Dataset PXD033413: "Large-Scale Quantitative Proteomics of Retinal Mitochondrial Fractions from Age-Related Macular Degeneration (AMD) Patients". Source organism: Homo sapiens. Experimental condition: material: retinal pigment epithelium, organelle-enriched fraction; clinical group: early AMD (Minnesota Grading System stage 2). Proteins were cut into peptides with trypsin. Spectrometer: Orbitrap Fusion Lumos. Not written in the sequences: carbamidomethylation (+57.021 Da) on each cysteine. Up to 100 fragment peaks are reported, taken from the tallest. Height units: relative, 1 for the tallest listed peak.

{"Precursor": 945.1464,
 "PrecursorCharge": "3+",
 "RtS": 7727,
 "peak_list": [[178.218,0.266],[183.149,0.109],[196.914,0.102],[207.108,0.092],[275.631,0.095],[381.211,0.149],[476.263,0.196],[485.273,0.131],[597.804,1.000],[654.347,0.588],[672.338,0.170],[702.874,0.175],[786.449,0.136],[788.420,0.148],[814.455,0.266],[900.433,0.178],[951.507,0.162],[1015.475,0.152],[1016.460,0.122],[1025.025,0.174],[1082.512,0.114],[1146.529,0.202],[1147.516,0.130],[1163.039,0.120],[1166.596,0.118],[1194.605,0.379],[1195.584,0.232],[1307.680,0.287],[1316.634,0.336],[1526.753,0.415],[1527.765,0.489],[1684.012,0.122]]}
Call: AYIRPGGVHQDLPLGLMDDIYQFSK [0.99]
Precursor error: -3.4 ppm
Share of listed intensity explained: 72%
Bonds covered: 12 of 24
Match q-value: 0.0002
Protein match: NADH dehydrogenase [ubiquinone] iron-sulfur protein 2, mitochondrial (NDUFS2, O75306)
What each peak is: 597.804 = b11²⁺, 654.347 = b12²⁺, 1527.765 = y13+i, 1526.753 = y13, 1194.605 = b11, 1316.634 = y11, 1307.680 = b12, 814.455 = b8, 1146.529 = y9, 476.263 = b9²⁺, 900.433 = y7, 702.874 = b13²⁺, 1025.025 = b19²⁺, 672.338 = y5, 951.507 = b9, 1015.475 = y8, 381.211 = y3